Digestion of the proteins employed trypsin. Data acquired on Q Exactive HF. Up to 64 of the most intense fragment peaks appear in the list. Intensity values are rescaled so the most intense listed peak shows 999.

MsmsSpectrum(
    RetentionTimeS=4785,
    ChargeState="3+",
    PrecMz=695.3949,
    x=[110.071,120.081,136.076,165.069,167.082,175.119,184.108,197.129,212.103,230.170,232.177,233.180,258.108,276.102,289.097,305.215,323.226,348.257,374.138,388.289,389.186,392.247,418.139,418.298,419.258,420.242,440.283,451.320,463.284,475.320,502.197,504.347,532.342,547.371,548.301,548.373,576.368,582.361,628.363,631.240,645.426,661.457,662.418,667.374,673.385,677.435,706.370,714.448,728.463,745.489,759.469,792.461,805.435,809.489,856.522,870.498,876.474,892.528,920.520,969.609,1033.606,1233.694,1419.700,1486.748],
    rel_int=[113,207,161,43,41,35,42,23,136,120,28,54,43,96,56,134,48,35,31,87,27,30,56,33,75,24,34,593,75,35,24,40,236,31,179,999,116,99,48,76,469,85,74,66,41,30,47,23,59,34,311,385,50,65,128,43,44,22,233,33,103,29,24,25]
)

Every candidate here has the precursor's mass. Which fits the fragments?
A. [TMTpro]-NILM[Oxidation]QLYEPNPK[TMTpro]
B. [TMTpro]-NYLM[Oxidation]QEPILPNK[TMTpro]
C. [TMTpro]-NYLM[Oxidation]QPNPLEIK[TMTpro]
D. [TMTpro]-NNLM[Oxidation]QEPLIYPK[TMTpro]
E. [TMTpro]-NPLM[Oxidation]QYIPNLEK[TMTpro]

Final answer: A, [TMTpro]-NILM[Oxidation]QLYEPNPK[TMTpro]. The b and y ion matches total 10 for A, 3 for B, 2 for C, 4 for D and 2 for E.

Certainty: near certain, 99%
Peak annotations:
451.320  y1
548.373  y2
662.418  y3
759.469  y4
419.258  b1
532.342  b2
645.426  b3
792.461  b4
920.520  b5
1033.606  b6
870.498  y5-H2O
728.463  b4-CH4SO
856.522  b5-CH4SO
969.609  b6-CH4SO
504.347  a2
892.528  a5
184.108  PN-CO internal
212.103  PN internal
276.102  M[Oxidation]Q internal
389.186  LM[Oxidation]Q internal
136.076  immonium Y
305.215  whole tag